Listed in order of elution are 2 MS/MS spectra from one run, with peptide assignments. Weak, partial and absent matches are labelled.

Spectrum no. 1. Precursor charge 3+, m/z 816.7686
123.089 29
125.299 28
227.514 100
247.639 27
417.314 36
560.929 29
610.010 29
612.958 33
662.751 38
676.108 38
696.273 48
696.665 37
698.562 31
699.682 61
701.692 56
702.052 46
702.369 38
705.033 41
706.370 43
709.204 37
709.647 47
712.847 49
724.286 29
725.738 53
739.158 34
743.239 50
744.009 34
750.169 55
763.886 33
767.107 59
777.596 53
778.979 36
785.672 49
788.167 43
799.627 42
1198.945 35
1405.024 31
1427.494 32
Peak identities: none
Suggested sequence: not identified
Precursor neutral mass: 2447.284 Da

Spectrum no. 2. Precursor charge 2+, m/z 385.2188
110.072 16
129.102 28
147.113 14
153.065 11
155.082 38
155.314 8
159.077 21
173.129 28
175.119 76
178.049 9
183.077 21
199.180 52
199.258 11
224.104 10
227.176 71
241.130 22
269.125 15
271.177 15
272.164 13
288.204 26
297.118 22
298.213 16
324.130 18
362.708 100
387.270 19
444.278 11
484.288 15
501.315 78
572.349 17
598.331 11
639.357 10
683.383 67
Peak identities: none
Suggested sequence: unknown
Precursor neutral mass: 768.423 Da

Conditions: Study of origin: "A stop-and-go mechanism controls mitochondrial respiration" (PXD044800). organism=Saccharomyces cerevisiae. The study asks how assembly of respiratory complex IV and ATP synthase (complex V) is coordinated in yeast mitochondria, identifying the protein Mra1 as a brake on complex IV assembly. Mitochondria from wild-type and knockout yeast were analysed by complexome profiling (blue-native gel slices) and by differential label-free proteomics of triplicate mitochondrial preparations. Sample details: material: mitochondria. Protease used: trypsin. The data come from Orbitrap Exploris 480.